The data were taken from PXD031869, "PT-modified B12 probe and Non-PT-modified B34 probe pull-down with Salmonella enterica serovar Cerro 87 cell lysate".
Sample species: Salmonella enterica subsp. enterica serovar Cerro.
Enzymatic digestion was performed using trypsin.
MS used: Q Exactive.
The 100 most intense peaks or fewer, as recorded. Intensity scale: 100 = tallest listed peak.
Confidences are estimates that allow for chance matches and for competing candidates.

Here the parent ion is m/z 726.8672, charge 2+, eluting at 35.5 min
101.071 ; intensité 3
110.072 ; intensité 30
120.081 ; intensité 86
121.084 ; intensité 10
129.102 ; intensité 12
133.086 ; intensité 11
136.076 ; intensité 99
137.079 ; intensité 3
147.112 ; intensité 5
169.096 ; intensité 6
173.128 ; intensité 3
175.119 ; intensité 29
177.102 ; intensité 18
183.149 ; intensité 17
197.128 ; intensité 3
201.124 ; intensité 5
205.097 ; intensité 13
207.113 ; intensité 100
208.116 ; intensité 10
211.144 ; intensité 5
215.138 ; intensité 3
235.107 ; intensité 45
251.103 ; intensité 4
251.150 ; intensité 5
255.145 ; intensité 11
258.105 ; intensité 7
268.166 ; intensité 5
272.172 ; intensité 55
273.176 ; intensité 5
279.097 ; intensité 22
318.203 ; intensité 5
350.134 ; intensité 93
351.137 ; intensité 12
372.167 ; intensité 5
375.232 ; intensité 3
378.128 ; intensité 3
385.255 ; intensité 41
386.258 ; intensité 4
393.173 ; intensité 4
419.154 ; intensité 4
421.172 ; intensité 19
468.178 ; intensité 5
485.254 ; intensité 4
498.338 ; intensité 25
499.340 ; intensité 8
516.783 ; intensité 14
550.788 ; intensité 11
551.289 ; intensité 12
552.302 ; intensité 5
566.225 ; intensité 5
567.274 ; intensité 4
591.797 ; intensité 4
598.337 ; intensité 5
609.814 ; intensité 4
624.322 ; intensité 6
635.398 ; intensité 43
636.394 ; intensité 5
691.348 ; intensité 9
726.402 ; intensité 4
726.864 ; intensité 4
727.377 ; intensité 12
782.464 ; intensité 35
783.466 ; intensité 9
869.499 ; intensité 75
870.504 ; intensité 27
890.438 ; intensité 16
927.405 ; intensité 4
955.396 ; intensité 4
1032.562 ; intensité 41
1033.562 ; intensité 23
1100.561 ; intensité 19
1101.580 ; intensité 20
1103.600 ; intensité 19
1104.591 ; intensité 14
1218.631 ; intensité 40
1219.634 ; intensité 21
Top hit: AYDAYSFHILPR (0.99)
Chemical formula: C69H97N17O18
Mass error: +0.1 ppm
Intensity explained: 82%
Backbone bonds with an ion: 11 of 11
Neutral mass: 1451.720 Da
Residues whose order the peaks leave open: none
Ion assignments: immonium H (110.072), immonium F (120.081), immonium F iso1 (121.084), immonium Y (136.076), immonium Y iso1 (137.079), y(1)+ (175.119), int LP-CO (183.149), a(2)+ (207.113), a(2)+ iso1 (208.116), int LP (211.144), b(2)+ (235.107), int YS (251.103), int HI (251.150), y(2)-NH3+ (255.145), y(2)+ (272.172), y(2)+ iso1 (273.176), int YD (279.097), b(3)+ (350.134), b(3)+ iso1 (351.137), int SFH (372.167), y(3)+ (385.255), y(3)+ iso1 (386.258), b(4)+ (421.172), int SFHI (485.254), y(4)+ (498.338), y(4)+ iso1 (499.340), y(8)++ (516.783), y(9)++ (552.302), b(5)-H2O+ (566.225), y(10)++ (609.814), y(5)+ (635.398), y(11)++ (691.348), parent++ (726.864), y(6)+ (782.464), y(6)+ iso1 (783.466), y(7)+ (869.499), y(7)+ iso1 (870.504), a(8)+ (927.405), b(8)+ (955.396), y(8)+ (1032.562), y(8)+ iso1 (1033.562), y(9)+ (1103.600), y(10)+ (1218.631), y(10)+ iso1 (1219.634)